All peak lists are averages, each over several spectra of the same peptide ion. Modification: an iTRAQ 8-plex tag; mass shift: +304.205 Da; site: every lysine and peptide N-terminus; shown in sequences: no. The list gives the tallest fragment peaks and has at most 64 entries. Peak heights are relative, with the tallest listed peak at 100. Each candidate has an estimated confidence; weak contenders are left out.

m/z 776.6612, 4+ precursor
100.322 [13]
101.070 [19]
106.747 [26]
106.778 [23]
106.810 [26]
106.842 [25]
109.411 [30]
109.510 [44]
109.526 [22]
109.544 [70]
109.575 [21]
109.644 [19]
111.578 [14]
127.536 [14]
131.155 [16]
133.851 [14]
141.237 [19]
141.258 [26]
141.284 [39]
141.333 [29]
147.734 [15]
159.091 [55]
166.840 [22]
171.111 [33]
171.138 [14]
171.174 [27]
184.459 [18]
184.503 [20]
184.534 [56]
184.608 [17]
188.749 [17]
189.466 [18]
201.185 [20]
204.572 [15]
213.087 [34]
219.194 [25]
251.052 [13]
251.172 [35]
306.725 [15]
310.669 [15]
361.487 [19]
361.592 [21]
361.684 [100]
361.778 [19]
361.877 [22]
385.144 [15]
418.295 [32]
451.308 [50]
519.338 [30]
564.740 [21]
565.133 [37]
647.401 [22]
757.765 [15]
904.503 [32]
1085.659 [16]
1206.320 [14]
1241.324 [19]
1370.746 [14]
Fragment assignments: imm. Q (101.070), imm. W (159.091), b1 (418.295), b2 (519.338), b3 (647.401), b5 (904.503)
Match: LTQQEFTEMAWQSIVSSPDVAK (0.60); something unlisted (0.40)

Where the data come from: Origin (species): Arabidopsis thaliana. Fragmentation: HCD.